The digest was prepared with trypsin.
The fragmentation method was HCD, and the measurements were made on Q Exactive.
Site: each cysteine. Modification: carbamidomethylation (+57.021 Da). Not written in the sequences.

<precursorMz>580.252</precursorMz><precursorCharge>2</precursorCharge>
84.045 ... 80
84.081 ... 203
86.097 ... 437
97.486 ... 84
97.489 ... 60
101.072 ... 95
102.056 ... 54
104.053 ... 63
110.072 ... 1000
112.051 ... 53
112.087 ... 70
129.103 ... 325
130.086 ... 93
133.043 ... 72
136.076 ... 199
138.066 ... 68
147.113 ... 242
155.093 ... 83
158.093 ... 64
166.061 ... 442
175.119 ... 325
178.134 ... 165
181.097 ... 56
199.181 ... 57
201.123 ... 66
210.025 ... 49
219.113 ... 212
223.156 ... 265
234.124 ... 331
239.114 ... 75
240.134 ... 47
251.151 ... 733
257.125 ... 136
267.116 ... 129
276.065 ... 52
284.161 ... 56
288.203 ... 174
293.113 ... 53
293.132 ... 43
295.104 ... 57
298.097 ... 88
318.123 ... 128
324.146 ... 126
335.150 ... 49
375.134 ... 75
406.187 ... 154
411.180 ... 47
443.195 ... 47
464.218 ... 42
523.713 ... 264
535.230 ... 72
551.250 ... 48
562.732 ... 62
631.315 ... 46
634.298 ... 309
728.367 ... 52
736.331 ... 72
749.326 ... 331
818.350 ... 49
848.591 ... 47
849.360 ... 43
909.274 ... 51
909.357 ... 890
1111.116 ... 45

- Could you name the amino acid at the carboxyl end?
  Arginine, i.e. R.

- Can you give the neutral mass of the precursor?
  1158.489 Da [(m/z − 1.00728) × 2].

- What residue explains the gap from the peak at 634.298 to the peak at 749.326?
  A residue mass of 115.027, that of aspartate (D), matches the observed gap of 115.028.

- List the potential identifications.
    LHCDVEACR (prob. 90%)

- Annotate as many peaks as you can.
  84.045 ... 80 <imm(E-H2O)>
84.081 ... 203 <?>
86.097 ... 437 <imm(L/I)>
97.486 ... 84 <?>
97.489 ... 60 <?>
101.072 ... 95 <?>
102.056 ... 54 <imm(E)>
104.053 ... 63 <?>
110.072 ... 1000 <imm(H)>
112.051 ... 53 <?>
112.087 ... 70 <imm(R-NH3)>
129.103 ... 325 <?>
130.086 ... 93 <?>
133.043 ... 72 <imm(C(cam))>
136.076 ... 199 <?>
138.066 ... 68 <?>
147.113 ... 242 <?>
155.093 ... 83 <?>
158.093 ... 64 <y1-NH3>
166.061 ... 442 <?>
175.119 ... 325 <y1>
178.134 ... 165 <?>
181.097 ... 56 <?>
199.181 ... 57 <?>
201.123 ... 66 <?>
210.025 ... 49 <?>
219.113 ... 212 <?>
223.156 ... 265 <a2>
234.124 ... 331 <?>
239.114 ... 75 <?>
240.134 ... 47 <?>
251.151 ... 733 <b2>
257.125 ... 136 <?>
267.116 ... 129 <?>
276.065 ... 52 <CD internal>
284.161 ... 56 <?>
288.203 ... 174 <?>
293.113 ... 53 <?>
293.132 ... 43 <?>
295.104 ... 57 <?>
298.097 ... 88 <HC internal>
318.123 ... 128 <y2-NH3>
324.146 ... 126 <?>
335.150 ... 49 <y2>
375.134 ... 75 <CDV internal>
406.187 ... 154 <y3>
411.180 ... 47 <b3>
443.195 ... 47 <?>
464.218 ... 42 <?>
523.713 ... 264 <y8++>
535.230 ... 72 <y4>
551.250 ... 48 <?>
562.732 ... 62 <?>
631.315 ... 46 <?>
634.298 ... 309 <y5>
728.367 ... 52 <?>
736.331 ... 72 <?>
749.326 ... 331 <y6>
818.350 ... 49 <?>
848.591 ... 47 <?>
849.360 ... 43 <?>
909.274 ... 51 <?>
909.357 ... 890 <y7>
1111.116 ... 45 <?>

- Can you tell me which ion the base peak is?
  The peak at m/z 110.072 belongs to imm(H), i.e. the immonium ion of histidine.